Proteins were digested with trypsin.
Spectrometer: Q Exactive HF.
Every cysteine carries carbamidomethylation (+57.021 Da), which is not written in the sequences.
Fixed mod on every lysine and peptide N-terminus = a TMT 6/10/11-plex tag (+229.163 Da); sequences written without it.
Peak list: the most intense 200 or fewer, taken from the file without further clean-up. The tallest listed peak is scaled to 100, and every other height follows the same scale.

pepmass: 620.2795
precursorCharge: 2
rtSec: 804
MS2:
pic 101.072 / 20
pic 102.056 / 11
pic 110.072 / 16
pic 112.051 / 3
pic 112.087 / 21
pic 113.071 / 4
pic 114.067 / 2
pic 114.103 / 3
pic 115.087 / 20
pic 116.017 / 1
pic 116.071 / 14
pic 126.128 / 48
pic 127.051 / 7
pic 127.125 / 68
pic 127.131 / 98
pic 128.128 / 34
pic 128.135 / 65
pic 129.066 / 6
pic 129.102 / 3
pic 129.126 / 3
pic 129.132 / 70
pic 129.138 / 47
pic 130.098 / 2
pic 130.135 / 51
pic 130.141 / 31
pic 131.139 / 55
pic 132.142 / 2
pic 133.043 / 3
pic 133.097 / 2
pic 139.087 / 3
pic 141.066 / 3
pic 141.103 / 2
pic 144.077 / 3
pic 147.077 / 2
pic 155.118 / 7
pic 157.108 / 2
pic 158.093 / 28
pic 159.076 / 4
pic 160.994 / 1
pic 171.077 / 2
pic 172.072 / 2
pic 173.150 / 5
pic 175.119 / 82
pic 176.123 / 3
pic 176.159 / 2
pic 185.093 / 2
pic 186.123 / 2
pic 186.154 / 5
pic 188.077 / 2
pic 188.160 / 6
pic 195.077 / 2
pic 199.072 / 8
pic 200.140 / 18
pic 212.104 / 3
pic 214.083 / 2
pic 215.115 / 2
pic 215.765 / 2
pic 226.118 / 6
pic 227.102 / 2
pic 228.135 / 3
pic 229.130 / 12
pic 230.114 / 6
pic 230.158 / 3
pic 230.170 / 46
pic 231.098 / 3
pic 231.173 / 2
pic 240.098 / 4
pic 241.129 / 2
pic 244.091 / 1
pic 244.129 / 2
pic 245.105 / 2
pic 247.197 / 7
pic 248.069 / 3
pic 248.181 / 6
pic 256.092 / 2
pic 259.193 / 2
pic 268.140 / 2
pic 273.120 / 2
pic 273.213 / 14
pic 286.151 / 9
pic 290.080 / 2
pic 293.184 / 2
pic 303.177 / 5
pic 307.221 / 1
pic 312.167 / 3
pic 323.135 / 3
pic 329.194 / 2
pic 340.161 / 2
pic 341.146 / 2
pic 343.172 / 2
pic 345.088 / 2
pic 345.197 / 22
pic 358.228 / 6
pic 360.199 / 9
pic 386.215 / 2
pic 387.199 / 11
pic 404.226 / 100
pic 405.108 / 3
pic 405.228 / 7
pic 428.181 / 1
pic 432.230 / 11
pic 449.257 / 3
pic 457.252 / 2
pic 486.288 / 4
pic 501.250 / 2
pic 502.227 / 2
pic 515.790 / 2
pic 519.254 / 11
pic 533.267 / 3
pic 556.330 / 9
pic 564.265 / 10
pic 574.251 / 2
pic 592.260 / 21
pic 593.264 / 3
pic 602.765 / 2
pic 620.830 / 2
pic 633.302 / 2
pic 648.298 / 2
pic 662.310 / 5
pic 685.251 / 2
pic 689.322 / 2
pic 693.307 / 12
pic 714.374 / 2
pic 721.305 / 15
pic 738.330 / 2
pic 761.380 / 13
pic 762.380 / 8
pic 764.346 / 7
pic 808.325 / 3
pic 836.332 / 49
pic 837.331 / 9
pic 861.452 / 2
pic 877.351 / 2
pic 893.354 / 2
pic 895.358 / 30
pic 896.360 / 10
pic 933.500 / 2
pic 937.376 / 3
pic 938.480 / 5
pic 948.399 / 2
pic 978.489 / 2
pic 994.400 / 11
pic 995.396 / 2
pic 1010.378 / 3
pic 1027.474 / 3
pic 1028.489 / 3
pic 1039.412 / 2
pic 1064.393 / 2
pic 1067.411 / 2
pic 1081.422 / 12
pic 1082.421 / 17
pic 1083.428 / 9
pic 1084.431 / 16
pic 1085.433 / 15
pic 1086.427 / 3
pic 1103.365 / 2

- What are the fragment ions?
  175.119 y1 +R | 303.177 y3 +GA | 404.226 y4 +T | 519.254 y5 +D | 648.298 y6 +E | 808.325 y7 +C | 895.358 y8 +S | 345.197 b1 +N(deam) | 432.230 b2 +S | 592.260 b3 +C | 721.305 b4 +E | 836.332 b5 +D | 937.376 b6 +T | 994.400 b7 +G | 157.108 y1-H2O | 158.093 y1-NH3 | 229.130 y2-NH3 | 286.151 y3-NH3 | 386.215 y4-H2O | 387.199 y4-NH3 | 502.227 y5-NH3 | 877.351 y8-H2O | 574.251 b3-H2O | 564.265 a3 | 693.307 a4 | 101.072 internal-GA-CO | 129.066 internal-GA | 141.066 internal-TG-H2O | 159.076 internal-TG | 212.104 internal-TGA-H2O | 230.114 internal-TGA | 248.069 internal-SC | 290.080 internal-CE | 405.108 internal-CED | 102.056 imm. E | 112.087 imm. R-NH3 | 133.043 imm. C(cam) | 230.170 whole tag | 126.128 reporter ion | 127.125 reporter ion | 127.131 reporter ion | 128.128 reporter ion | 128.135 reporter ion | 129.126 reporter ion | 129.132 reporter ion | 129.138 reporter ion | 130.135 reporter ion | 130.141 reporter ion | 131.139 reporter ion | 132.142 reporter ion+i | 176.123 y1+i | 231.173 whole tag+i | 405.228 y4+i | 593.264 b3+i | 837.331 b5+i | 896.360 y8+i | 995.396 b7+i

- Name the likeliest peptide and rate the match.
  #1 N(deam)SCEDTGAR | confident

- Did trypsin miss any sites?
  Missed cleavages: none.

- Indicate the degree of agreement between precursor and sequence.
  By calculation the m/z is 620.2773, which means an error of +3.6 ppm.

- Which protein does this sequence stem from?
  Succinate dehydrogenase assembly factor 1, mitochondrial (Sdhaf1, Q3U276), residues 103 to 111.